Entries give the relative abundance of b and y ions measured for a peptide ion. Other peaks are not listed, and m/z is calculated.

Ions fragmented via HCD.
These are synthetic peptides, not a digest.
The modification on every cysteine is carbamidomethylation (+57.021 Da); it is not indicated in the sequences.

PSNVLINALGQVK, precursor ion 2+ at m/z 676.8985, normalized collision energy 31
147.113 51 y1
185.092 40 b2
246.181 13 y2
299.135 68 b3
398.203 100 b4
431.261 40 y4
511.287 31 b5
544.345 10 y5
615.382 11 y6
624.372 10 b6
729.425 52 y7
738.414 1 b7
809.452 5 b8
842.509 73 y8
922.536 2 b9
955.594 81 y9
979.557 1 b10
1054.662 16 y10
1107.616 1 b11
1168.705 15 y11
1255.737 17 y12

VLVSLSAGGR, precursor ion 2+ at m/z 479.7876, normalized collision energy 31
175.119 14 y1
213.160 87 b2
232.140 2 y2
280.661 3 y6^2
289.162 7 y3
312.228 6 b3
360.199 11 y4
399.260 3 b4
447.231 40 y5
512.344 1 b5
560.315 22 y6
599.376 1 b6
647.347 87 y7
727.435 1 b8
746.416 100 y8
859.500 9 y9

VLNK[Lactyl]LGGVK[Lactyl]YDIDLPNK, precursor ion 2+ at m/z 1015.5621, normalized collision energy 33
147.113 20 y1
213.160 24 b2
261.156 12 y2
327.203 19 b3
358.208 100 y3
471.293 43 y4
527.319 59 b4
586.320 21 y5
640.403 10 b5
697.424 4 b6
699.404 13 y6
754.446 4 b7
814.430 18 y7
853.514 2 b8
977.494 23 y8
1177.610 26 y9
1276.678 5 y10
1333.700 17 y11
1390.721 68 y12
1503.805 23 y13
1703.921 4 y14

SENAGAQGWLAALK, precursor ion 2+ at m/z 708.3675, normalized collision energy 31
147.113 90 y1
217.082 90 b2
260.197 50 y2
331.125 98 b3
331.234 48 y3
402.162 63 b4
402.271 48 y4
459.183 14 b5
507.790 2 y10^2
515.355 20 y5
530.221 7 b6
658.279 2 b7
701.434 19 y6
758.456 75 y7
886.515 38 y8
901.380 2 b9
957.552 30 y9
1014.464 2 b10
1014.573 100 y10
1085.610 24 y11
1199.653 13 y12